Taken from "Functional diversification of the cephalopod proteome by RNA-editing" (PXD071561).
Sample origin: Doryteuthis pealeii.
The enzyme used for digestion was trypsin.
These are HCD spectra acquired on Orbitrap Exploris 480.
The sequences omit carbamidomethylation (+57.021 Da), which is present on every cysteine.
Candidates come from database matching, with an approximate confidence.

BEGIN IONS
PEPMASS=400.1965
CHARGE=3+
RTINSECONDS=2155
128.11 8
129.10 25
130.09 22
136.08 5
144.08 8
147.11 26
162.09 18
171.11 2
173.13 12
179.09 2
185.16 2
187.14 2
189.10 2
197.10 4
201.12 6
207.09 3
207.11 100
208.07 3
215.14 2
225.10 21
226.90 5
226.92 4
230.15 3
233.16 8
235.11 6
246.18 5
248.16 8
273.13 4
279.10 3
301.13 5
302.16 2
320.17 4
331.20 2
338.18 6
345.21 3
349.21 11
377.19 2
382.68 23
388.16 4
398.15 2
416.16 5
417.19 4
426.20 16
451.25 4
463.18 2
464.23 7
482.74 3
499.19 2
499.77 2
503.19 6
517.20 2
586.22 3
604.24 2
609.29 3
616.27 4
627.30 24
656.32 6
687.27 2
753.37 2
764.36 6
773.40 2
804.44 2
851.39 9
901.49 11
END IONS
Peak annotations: {"207.11": "a2+", "147.11": "y1+", "129.10": "y1-H2O+", "627.30": "y5+", "382.68": "y6++", "130.09": "y1-NH3+", "225.10": "int(SH)", "426.20": "y7++", "173.13": "int(LS-CO)", "349.21": "y3+", "851.39": "y7+", "248.16": "y2+", "464.23": "y4+", "764.36": "y6+", "201.12": "int(LS)", "503.19": "int(SHYN[Deamidated])", "235.11": "b2+", "338.18": "int(LSH)", "136.08": "Imm-Y", "416.16": "int(HYN[Deamidated])", "301.13": "int(HY)", "197.10": "int(SH-CO)", "320.17": "int(LSH-H2O)", "388.16": "int(SHY)", "417.19": "y7-H2O++", "273.13": "int(HY-CO)", "609.29": "y5-H2O+", "230.15": "y2-H2O+", "279.10": "int(YN[Deamidated])", "207.09": "int(SH-H2O)", "482.74": "y8++", "517.20": "int(HYN[Deamidated]T)", "331.20": "y3-H2O+"}
Candidate peptides:
1. SFLSHYN[Deamidated]TTK | confident, 99%
Precursor mass error: +0.9 ppm
Matched intensity: 75%
Bond coverage: 8 of 9
Source protein: Na+/K+ ATPase beta subunit (A4LAB0)
Residues: 124-133